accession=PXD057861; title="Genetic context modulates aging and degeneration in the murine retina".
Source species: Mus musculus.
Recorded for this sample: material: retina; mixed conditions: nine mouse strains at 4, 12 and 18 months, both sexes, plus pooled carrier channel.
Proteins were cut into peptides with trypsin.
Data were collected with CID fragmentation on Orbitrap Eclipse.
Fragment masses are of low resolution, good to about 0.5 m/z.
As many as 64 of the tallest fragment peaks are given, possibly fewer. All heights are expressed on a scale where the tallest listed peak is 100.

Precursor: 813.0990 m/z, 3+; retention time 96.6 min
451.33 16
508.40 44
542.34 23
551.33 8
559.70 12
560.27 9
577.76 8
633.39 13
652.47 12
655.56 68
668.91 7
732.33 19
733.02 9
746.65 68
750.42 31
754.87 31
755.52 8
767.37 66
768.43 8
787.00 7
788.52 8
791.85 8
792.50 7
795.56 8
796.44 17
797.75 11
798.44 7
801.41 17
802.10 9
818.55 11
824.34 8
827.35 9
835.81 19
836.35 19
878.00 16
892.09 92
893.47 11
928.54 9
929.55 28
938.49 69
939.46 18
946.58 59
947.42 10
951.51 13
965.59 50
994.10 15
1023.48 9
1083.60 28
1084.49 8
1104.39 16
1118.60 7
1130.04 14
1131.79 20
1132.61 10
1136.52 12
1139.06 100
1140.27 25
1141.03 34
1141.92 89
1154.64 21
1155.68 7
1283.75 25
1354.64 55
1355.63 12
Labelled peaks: {"451.33": "y1+", "508.40": "y2+", "542.34": "y6++", "577.76": "y7++", "633.39": "b9-H2O++", "652.47": "b3+", "655.56": "y3+", "668.91": "b10-H2O++", "746.65": "b11++", "750.42": "y10++", "767.37": "b4+", "768.43": "b4+ isotope", "796.44": "a5+", "798.44": "y11-H2O++", "801.41": "y4-NH3+ or b12-H2O++", "818.55": "y4+", "824.34": "b5+", "836.35": "y12++", "892.09": "b13++", "893.47": "y13++", "928.54": "y5-H2O+", "929.55": "y5-NH3+", "938.49": "b6+", "939.46": "b6+ isotope", "946.58": "y5+", "947.42": "y5+ isotope", "965.59": "b14++", "994.10": "b15++", "1023.48": "y15++", "1083.60": "y6+", "1084.49": "y6+ isotope", "1118.60": "b8-H2O+", "1136.52": "b8+", "1154.64": "y7+", "1155.68": "y7+ isotope", "1283.75": "b9+", "1354.64": "b10+", "1355.63": "b10+ isotope"}
What it could be: {"[TMTpro]-SFLDGNPTFAHQYFGK[TMTpro]": "secure"}
Mods: a TMTpro tag on the N-terminus and a TMTpro tag on K16
Molecular formula: C102[13C]14H167N23[15N]4O30
Calculated mass: 2436.2723 Da
Share of listed intensity explained: 65%
From protein: Rod cGMP-specific 3',5'-cyclic phosphodiesterase subunit beta (Pde6b, P23440)
Protein positions: 10-25
Organism: Mus musculus
Measured neutral mass: 2436.275 Da
Order taken from the database: F2-L3, P7-T8